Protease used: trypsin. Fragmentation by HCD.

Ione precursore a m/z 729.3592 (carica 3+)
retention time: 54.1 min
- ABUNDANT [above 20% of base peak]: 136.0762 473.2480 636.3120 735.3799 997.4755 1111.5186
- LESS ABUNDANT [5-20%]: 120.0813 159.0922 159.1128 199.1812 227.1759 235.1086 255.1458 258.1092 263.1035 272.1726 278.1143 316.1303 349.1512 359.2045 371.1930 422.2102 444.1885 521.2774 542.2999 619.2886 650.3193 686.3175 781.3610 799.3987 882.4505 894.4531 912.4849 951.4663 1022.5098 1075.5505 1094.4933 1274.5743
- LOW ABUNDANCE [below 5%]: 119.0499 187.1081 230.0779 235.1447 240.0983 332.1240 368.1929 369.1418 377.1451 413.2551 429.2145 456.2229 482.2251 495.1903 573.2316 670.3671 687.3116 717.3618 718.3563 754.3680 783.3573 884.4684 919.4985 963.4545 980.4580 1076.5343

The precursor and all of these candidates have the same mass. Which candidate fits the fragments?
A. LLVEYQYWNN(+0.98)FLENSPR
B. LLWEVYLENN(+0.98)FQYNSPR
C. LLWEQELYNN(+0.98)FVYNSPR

C = LLWEQELYNN(+0.98)FVYNSPR.

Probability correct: 98%
Assigned peaks:
120.0813 → F immonium
136.0762 → Y immonium
159.0922 → W immonium
199.1812 → a2
227.1759 → b2
230.0779 → internal NN(+0.98)
235.1086 → internal N(+0.98)F-28
240.0983 → internal EQ-18
255.1458 → y2-17
258.1092 → internal EQ
263.1035 → internal N(+0.98)F
272.1726 → y2
278.1143 → internal YN
316.1303 → internal WE
359.2045 → y3
368.1929 → y6^2
371.1930 → internal QEL
377.1451 → internal NN(+0.98)F
413.2551 → b3
429.2145 → internal LWE
444.1885 → internal WEQ
456.2229 → y4-17
473.2480 → y4
542.2999 → b4
573.2316 → internal WEQE
619.2886 → y5-17
636.3120 → y5
718.3563 → y6-17
735.3799 → y6
799.3987 → b6
882.4505 → y7
912.4849 → b7
980.4580 → y15^2
997.4755 → y8
1075.5505 → b8
1094.4933 → y9-17
1111.5186 → y9
1274.5743 → y10